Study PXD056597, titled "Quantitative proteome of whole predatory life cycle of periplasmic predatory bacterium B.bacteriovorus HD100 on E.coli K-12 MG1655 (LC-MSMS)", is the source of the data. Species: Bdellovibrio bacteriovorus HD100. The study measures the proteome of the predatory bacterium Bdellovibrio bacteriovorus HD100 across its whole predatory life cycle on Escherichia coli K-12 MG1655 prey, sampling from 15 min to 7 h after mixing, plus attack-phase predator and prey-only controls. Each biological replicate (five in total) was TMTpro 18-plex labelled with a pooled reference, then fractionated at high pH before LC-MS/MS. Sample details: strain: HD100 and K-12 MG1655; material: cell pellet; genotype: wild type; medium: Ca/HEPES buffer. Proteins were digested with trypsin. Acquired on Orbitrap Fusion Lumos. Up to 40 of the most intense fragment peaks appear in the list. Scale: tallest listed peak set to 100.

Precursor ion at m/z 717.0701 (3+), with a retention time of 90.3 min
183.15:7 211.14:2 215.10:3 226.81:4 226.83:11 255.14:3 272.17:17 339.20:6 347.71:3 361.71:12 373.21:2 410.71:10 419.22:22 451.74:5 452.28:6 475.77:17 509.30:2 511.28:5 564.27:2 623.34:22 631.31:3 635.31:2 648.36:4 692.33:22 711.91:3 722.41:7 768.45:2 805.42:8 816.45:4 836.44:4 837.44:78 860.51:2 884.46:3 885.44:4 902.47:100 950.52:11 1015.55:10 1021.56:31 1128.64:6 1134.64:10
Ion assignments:
272.17 y2 +PR
564.27 y4 +YE
635.31 y5 +A
692.33 y6 +G
805.42 y7 +I
902.47 y8 +P
451.74 y8++
1015.55 y9 +I
1128.64 y10 +L
452.28 b1 +(+304.21)-F
509.30 b2 +G
623.34 b3 +N
722.41 b4 +V
837.44 b5 +D
950.52 b6 +L
1021.56 b7 +A
1134.64 b8 +L
255.14 y2-NH3
884.46 y8-H2O
885.44 y8-NH3
183.15 int(IP-CO)
211.14 int(IP)
215.10 int(VD)
339.20 int(PIGA)
631.31 int(PIGAYE)
Match: (+304.21)-FGNVDLALIPIGAYEPR - confident
Mods: a TMTpro tag on the N-terminus | Calculated monoisotopic mass: 2148.1904 Da | Error: -0.9 ppm | Intensity explained: 78% | Backbone bonds with an ion: 14 of 16 | Protein's organism: Bdellovibrio bacteriovorus | Observed mass: 2148.188 Da